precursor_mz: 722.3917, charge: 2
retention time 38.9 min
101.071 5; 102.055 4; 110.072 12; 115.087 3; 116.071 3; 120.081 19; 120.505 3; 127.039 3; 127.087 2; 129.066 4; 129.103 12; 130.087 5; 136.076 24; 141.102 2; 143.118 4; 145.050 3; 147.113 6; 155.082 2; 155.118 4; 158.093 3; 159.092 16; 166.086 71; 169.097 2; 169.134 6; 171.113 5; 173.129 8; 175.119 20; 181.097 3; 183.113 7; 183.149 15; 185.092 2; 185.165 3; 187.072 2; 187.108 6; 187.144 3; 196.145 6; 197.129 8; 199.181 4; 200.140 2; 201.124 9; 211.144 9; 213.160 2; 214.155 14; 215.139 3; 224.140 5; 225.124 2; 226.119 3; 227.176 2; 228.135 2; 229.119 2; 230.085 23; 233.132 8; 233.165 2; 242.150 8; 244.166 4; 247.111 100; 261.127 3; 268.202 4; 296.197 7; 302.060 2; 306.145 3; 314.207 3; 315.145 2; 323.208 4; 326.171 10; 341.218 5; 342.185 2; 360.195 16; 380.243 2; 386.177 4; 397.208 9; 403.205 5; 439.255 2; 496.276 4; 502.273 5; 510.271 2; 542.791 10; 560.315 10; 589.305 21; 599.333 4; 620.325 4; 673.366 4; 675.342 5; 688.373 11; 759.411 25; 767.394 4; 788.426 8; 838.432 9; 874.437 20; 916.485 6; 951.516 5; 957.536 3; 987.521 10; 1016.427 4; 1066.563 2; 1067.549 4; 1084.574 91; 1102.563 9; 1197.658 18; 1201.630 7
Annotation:
mz,ion
175.119,y1
403.205,y3
502.273,y4
589.305,y5
688.373,y6
759.411,y7
874.437,y8
987.521,y9
1084.574,y10
542.791,y10++
1197.658,y11
599.333,y11++
247.111,b2
360.195,b3
158.093,y1-NH3
386.177,y3-NH3
1066.563,y10-H2O
1067.549,y10-NH3
183.113,b2-CH4SO
296.197,b3-CH4SO
342.185,b3-H2O
143.118,int(AV-CO)
169.097,int(VS-H2O)
171.113,int(AV)
183.149,int(LP-CO)
187.072,int(DA)
187.108,int(VS)
201.124,int(LD-CO)
211.144,int(LP)
229.119,int(LD)
233.132,int(M[Oxidation]L-CO)
261.127,int(M[Oxidation]L)
326.171,int(PLD)
397.208,int(PLDA)
439.255,int(LPLD)
496.276,int(PLDAV)
Putative peptide: VM[Oxidation]LPLDAVSVNNR (secure)
Mods: oxidation on M2 | Elemental formula: C61H106N18O20S | Monoisotopic mass: 1442.7551 Da | Share of listed intensity explained: 53% | Backbone bonds with an ion: 10 of 12 | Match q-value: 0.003

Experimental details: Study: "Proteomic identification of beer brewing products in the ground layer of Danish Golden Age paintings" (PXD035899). Conditions of this sample: material: painting ground layer (canvas). Protease used: trypsin. For these measurements the instrument was Q Exactive HF and fragmentation was done by HCD.